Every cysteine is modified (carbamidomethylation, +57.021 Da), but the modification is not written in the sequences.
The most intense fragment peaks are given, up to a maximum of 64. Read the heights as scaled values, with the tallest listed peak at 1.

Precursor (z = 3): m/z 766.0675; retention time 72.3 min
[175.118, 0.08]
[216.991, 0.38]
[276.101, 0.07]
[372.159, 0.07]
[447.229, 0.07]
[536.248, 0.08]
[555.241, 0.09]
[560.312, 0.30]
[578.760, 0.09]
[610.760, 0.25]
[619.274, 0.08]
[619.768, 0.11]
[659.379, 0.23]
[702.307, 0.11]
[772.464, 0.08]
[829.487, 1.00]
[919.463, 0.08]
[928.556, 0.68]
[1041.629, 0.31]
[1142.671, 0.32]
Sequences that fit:
- QM[Oxidation]IAYHEAGHTIVGLVLSNAR 99%
Formula: C100H162N30O30S | Mass error: +0.6 ppm | Matched intensity: 76% | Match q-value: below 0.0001 | From protein: ATP-dependent zinc metalloprotease FtsH (ftsH, A0AAX1K1F0) | Species: Streptococcus mutans | Precursor neutral mass: 2295.181 Da | Order not shown by the fragments: Q1-M2, I3-H10, S18-A20
Peak identities: y1 175.12, y4 447.23, y5 560.31, y6 659.38, y7 772.46, y8 829.49, y9 928.56, y10 1041.63, y11 1142.67, b2 276.10, b3-17 372.16, b11-18^2+ 619.27, b11-17^2+ 619.77

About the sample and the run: Material from Streptococcus mutans serotype C was analysed. Conditions of this sample: material: cytoplasmic membrane; medium: Terleckyj defined medium; genotype: srtA deletion. Enzyme: trypsin. The experiment used Q Exactive HF as its mass spectrometer.